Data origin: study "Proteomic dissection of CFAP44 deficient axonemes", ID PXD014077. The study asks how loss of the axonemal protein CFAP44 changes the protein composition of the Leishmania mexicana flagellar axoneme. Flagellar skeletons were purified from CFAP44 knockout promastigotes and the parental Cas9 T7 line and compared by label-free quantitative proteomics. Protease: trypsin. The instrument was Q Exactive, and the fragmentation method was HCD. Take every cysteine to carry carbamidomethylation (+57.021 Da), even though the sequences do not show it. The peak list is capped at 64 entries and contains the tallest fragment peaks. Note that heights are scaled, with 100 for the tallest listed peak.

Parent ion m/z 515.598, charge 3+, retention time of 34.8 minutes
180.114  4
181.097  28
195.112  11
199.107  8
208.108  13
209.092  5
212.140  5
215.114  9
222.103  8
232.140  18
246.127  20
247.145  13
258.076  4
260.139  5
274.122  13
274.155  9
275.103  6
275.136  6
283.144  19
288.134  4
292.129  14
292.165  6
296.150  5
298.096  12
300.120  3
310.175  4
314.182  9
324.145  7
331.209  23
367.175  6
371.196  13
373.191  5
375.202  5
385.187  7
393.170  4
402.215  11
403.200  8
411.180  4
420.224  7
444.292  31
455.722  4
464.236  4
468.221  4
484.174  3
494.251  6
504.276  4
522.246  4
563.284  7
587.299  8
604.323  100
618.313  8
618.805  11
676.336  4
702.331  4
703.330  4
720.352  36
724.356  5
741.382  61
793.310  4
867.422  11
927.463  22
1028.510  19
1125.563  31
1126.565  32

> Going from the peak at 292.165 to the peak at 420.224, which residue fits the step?
For a gap of 128.059, the match is glutamine (Q), with residue mass 128.059.

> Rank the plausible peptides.
KYQPTWHCIVGR (almost certain, 99%)

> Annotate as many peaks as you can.
232.140 (y2) | 331.209 (y3) | 444.292 (y4) | 604.323 (y5) | 741.382 (y6) | 371.196 (y6(2+)) | 927.463 (y7) | 464.236 (y7(2+)) | 1028.510 (y8) | 1125.563 (y9) | 563.284 (y9(2+)) | 292.165 (b2) | 420.224 (b3) | 215.114 (y2-NH3) | 314.182 (y3-NH3) | 587.299 (y5-NH3) | 724.356 (y6-NH3) | 455.722 (y7-NH3(2+)) | 618.805 (y10-NH3(2+)) | 274.155 (b2-H2O) | 275.136 (b2-NH3) | 402.215 (b3-H2O) | 403.200 (b3-NH3) | 181.097 (PT-H2O internal) | 199.107 (PT internal) | 246.127 (CI-CO internal) | 260.139 (TW-CO internal) | 274.122 (CI internal) | 288.134 (TW internal) | 292.129 (YQ internal) | 296.150 (WH-CO internal) | 298.096 (HC internal) | 324.145 (WH internal) | 367.175 (PTW-H2O internal) | 373.191 (CIV internal) | 385.187 (PTW internal) | 411.180 (HCI internal) | 484.174 (WHC internal) | 522.246 (PTWH internal) | 1126.565 (y9 isotope)

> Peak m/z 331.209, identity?
m/z: 331.209 | Ion: y3 | Description: the last 3 residues (VGR), charge 1+

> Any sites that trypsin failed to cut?
The number of missed sites is 1: after K1.